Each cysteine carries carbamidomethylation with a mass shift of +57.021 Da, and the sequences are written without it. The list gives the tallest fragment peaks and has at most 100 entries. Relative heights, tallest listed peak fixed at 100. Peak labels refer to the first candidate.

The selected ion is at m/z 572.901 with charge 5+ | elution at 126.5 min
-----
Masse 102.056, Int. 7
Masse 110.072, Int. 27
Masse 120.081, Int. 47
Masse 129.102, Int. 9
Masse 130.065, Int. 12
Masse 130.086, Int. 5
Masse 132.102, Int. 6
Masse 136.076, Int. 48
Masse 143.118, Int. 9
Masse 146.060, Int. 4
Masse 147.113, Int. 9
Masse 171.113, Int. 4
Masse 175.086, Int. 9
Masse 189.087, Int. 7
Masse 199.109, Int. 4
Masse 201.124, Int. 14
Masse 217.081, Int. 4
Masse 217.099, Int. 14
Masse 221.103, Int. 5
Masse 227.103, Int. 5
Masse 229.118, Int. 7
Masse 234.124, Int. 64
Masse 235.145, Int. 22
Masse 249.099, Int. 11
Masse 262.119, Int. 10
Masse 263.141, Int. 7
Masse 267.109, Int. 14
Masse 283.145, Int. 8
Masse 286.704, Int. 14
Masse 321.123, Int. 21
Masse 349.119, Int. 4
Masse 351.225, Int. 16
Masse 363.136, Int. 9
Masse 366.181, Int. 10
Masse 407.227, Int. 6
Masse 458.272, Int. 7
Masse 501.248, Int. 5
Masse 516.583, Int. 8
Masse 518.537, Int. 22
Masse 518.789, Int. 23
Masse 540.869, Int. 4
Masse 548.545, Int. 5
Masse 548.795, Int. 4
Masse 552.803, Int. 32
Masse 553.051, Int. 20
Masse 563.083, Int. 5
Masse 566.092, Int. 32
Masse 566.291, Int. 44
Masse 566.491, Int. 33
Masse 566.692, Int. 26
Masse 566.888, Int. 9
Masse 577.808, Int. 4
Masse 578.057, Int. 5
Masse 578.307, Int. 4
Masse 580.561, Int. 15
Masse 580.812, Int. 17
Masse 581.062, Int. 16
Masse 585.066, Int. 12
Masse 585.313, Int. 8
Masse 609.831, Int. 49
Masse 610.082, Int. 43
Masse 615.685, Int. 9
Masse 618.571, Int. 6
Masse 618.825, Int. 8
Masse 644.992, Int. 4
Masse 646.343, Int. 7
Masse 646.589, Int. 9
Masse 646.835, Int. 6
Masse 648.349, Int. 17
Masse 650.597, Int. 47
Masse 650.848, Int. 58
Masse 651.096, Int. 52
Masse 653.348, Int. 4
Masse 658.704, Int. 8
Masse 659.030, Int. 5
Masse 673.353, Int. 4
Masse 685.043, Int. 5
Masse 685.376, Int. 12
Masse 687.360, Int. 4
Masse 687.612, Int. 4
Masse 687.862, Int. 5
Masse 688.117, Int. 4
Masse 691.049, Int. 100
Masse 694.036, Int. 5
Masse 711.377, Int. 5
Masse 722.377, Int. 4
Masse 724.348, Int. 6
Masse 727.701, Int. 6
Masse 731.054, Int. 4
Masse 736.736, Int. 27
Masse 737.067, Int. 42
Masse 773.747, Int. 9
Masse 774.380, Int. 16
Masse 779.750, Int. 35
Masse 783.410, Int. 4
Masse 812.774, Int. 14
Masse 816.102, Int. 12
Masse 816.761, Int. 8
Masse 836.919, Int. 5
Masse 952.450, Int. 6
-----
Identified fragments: 147.113 -> y1+ +K, 286.704 -> y4++ +LRR, 351.225 -> y5++ +E, 458.272 -> y7++ +VD, 615.685 -> y15+++, 658.704 -> y16+++ +E, 691.049 -> y17+++ +P, 736.736 -> y18+++ +H, 779.750 -> y19+++ +E, 812.774 -> y20+++ +V, 262.119 -> b2+ +NF, 129.102 -> y1-H2O+, 130.086 -> y1-NH3+, 234.124 -> a2+, 366.181 -> internal VEH, 102.056 -> Imm-E, 110.072 -> Imm-H, 120.081 -> Imm-F, 136.076 -> Imm-Y, 737.067 -> y18+++ isotope
Interpretation: NFYVEHPEVARLTPYEVDELRRK
Reliability: very strong
Modified residues: none
Formula: C129H198N36O38
Theoretical neutral mass: 2859.4668 Da
Bonds covered: 11 of 22
Source protein: Probable ATP-dependent RNA helicase DDX17 (DDX17, Q92841)
Organism: Homo sapiens
Observed mass: 2859.469 Da
Residues the ladder does not order: N1-F2, V9-E16, V17-D18, L20-R22

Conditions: Species: Homo sapiens. The enzyme used for digestion was trypsin. Note that fragmentation was by HCD.